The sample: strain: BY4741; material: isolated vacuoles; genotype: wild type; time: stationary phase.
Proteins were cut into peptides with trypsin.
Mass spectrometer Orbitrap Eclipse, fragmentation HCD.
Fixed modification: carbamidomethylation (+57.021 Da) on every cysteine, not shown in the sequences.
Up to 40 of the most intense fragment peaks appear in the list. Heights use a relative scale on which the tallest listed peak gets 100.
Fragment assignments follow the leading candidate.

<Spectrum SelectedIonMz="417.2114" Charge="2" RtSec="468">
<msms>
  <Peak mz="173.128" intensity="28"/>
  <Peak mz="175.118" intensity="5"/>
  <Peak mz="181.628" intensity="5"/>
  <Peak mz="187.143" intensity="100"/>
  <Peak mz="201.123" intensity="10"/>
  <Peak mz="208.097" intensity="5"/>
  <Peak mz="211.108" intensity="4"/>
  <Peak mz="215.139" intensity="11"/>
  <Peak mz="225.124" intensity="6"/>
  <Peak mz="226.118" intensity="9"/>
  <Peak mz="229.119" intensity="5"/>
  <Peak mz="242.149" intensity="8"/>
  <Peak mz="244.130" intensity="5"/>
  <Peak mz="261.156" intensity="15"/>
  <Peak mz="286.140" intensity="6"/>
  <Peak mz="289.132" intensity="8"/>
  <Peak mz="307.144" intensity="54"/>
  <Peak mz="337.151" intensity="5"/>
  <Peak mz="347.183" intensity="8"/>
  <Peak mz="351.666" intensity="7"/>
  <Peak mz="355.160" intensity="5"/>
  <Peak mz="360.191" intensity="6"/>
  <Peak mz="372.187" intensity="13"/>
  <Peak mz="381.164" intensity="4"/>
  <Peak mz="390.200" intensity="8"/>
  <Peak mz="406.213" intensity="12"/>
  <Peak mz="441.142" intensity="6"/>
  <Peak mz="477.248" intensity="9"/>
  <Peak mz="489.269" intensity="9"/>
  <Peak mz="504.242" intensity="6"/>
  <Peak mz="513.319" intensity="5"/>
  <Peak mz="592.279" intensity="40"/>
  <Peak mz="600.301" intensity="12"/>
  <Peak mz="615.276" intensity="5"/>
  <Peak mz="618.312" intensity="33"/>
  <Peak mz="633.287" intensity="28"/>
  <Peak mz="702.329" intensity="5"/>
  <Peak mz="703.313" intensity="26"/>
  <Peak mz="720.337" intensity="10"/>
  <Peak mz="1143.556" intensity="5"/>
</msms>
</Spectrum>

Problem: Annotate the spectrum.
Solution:
225.124,b2-NH3
242.149,b2
286.140,internal-DAV
289.132,y2-H2O
307.144,y2
351.666,y6-H2O^2
406.213,y3
477.248,y4
592.279,y5
702.329,y6-H2O
703.313,y6-NH3
720.337,y6

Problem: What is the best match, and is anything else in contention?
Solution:
* LQDAVCK (99%)

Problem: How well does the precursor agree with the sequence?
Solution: The calculated m/z is 417.2129, so the error is -3.6 ppm.

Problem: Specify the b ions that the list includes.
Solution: b2.

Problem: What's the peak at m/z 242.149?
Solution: What appears at m/z 242.149 is b2, namely the first 2 residues (LQ), charge 1+.